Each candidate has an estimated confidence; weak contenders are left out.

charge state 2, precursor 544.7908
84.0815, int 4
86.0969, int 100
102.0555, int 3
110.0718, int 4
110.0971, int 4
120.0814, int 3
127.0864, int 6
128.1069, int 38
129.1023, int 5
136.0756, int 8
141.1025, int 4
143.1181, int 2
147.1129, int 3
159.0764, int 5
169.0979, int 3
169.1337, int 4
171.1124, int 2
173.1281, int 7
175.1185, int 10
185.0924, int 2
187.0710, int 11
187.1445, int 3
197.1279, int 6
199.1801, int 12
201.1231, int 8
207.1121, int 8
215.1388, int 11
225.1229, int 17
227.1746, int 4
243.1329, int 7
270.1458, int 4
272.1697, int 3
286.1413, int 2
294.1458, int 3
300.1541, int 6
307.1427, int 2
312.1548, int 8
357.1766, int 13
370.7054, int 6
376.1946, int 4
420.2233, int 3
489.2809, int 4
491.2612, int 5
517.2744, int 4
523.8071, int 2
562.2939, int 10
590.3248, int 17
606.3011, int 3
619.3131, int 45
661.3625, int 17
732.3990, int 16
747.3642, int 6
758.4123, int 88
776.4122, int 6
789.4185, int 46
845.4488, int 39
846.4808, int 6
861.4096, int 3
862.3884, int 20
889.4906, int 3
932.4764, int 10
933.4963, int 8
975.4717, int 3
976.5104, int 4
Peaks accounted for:
- 175.12: y1
- 420.22: y4
- 491.26: y5
- 562.29: y6
- 619.31: y7
- 732.40: y8
- 789.42: y9
- 187.07: b2
- 300.15: b3
- 357.18: b4
- 159.08: a2
- 86.10: immonium L/I
Assignment: DAIGLGAATSGR - confident, 99%
PTMs: none | Molecular formula: C44H77N15O17 | Theoretical neutral mass: 1087.5622 Da | Precursor mass error: +4.5 ppm | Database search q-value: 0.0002 | Precursor neutral mass: 1087.567 Da | Residues whose order the peaks leave open: D1-A2, T9-G11

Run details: Source organism: Pseudomonas aeruginosa BWHPSA046. The sample: strain: PAO1; material: total cell lysate; extract: streptavidin enrichment of desthiobiotin-clicked proteins. Protease used: trypsin. For these measurements the instrument was Q Exactive Plus. Peaks come from MaxQuant's processed lists, in which most multiply charged fragments are given as 1+.